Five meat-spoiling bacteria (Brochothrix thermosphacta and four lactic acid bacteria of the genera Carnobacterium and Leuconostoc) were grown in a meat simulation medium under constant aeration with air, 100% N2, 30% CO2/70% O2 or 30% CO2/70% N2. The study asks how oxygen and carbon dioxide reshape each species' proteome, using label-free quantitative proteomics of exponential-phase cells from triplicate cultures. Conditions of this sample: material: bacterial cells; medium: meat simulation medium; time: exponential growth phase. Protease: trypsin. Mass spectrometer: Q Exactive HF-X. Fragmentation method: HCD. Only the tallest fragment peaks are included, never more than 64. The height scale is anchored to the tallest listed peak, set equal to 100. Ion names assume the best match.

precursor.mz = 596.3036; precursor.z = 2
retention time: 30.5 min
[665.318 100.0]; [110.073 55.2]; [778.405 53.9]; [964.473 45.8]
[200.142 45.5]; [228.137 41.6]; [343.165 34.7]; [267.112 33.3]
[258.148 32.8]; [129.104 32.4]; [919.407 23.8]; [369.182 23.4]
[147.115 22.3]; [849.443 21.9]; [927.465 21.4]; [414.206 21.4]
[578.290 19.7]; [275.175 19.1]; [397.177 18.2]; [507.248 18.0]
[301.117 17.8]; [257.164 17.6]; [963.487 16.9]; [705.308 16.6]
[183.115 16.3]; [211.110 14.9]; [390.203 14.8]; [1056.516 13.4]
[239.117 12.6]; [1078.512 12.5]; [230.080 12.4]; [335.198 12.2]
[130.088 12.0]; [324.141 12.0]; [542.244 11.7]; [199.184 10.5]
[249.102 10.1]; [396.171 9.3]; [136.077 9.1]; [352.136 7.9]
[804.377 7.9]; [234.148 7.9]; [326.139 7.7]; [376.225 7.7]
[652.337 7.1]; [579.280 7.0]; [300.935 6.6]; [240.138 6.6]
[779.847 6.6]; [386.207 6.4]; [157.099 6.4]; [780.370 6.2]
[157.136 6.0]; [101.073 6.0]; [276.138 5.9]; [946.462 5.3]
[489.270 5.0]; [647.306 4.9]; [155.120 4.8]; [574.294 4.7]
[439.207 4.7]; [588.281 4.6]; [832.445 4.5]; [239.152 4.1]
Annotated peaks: 147.115 = y1; 234.148 = y2; 335.198 = y3; 507.248 = y5; 578.290 = y6; 665.318 = y7; 778.405 = y8; 849.443 = y9; 964.473 = y10; 1078.512 = y11; 228.137 = b2; 343.165 = b3; 414.206 = b4; 129.104 = y1-H2O; 130.088 = y1-NH3; 647.306 = y7-H2O; 946.462 = y10-H2O; 211.110 = b2-NH3; 326.139 = b3-NH3; 397.177 = b4-NH3; 200.142 = a2; 386.207 = a4; 230.080 = int ND; 301.117 = int NDA
Best candidate: LNDAISAGDTSK [99%]
Modified residues: none; Chemical formula: C48H82N14O21; Calculated mass: 1190.5779 Da; Bonds covered: 10 of 11; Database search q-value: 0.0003; Measured neutral mass: 1190.593 Da; Order taken from the database: G8-D9
Looks chimeric with: HEFQYVDQK (2+, m/z 597.29): 267.112 = b2; 275.175 = y2; 390.203 = y3; 489.270 = y4; 542.244 = b4; 652.337 = y5; 705.308 = b5; 804.377 = b6; 919.407 = b7; 927.465 = y7; 1056.516 = y8